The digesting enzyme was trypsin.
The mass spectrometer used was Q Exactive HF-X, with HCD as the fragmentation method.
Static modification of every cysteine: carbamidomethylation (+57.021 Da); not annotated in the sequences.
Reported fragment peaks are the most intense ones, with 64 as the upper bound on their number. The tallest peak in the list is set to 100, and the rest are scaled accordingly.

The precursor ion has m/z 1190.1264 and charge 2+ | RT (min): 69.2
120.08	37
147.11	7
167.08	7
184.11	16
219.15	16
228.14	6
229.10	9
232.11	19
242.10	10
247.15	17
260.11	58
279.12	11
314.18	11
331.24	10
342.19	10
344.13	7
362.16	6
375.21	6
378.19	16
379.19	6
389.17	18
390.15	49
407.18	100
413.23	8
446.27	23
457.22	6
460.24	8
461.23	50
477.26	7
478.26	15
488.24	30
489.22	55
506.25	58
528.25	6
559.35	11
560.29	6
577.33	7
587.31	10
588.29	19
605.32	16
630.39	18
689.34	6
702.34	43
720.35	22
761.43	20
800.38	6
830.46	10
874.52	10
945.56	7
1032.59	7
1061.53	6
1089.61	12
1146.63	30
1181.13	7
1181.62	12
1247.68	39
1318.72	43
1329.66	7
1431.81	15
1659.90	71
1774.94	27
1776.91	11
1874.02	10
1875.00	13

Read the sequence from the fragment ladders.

Taking the precursor at m/z 1190.1264 with its charge of 2+, we get a neutral mass of 2378.238 Da.

The y series goes from the C-terminus, and its starting value is water plus a proton (19.018):
y1 147.11: +128.09 = K
y3 331.24: +184.13 = perhaps A + L/I (order unknown)
y4 446.27: +115.03 = D
y5 559.35: +113.08 = L/I
y6 630.39: +71.04 = A
y7 761.43: +131.04 = M
y8 874.52: +113.09 = L/I
y9 945.56: +71.04 = A
y10 1032.59: +87.03 = S
y11 1089.61: +57.02 = G
y12 1146.63: +57.02 = G
y13 1247.68: +101.05 = T
y14 1318.72: +71.04 = A
y15 1431.81: +113.09 = L/I
y17 1659.90: +228.09 = perhaps M + P, or N + N (order unknown)
y18 1774.94: +115.04 = D
y19 1874.02: +99.08 = V
Taking the last y ion from MH+ leaves 505.23 = a gap (residues unknown)

In the b series, reading runs from the N-terminus and begins at a proton (1.007):
b2 260.11: +259.10 = perhaps C(+57.02) + V, or M + Q (order unknown)
b3 407.18: +147.07 = F
b4 506.25: +99.07 = V
b5 605.32: +99.07 = V
b6 720.35: +115.03 = D
b? 1061.53: +341.18 = a gap (residues unknown)

That gives [259.10]FVVD[228.09]LATGGSALMALD[184.13]K; these steps do not settle the rest. Any L could be I.

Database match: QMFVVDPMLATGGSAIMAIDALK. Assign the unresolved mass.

Gap 259.10 -> QM (259.099)
Gap 228.09 -> PM (228.093)
Gap 184.13 -> AL (184.121)
Calculated mass 2378.205 Da; observed 2378.238 Da.

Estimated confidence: confident
Fragment matches: b3 (407.18); y17 (1659.90); b2 (260.11); b4 (506.25); b4-NH3 (489.22); b3-NH3 (390.15); y14 (1318.72); b6-H2O (702.34); y13 (1247.68); immonium F (120.08); y12 (1146.63); b4-H2O (488.24); y18 (1774.94); y4 (446.27); b6 (720.35); y7 (761.43); b5-NH3 (588.29); a2 (232.11); b3-H2O (389.17); y6 (630.39); int FV (247.15); int MFV (378.19); int FV-CO (219.15); b5 (605.32); y15 (1431.81); a4 (478.26); p-NH3 2+ (1181.62); y11 (1089.61); int VVD (314.18); int MF (279.12); y5 (559.35); b2-H2O (242.10); int PML (342.19); b5-H2O (587.31); y3 (331.24); y17 2+ (830.46); y19 (1874.02); y8 (874.52); int PM (229.10); int PMLA (413.23); int DPM (344.13); p-H2O 2+ (1181.13); int MFVV (477.26); y9 (945.56); y10 (1032.59); a5 (577.33); b13-H2O (1329.66); y1 (147.11); b7-NH3 (800.38); b9 (1061.53); a3 (379.19); int DPML (457.22)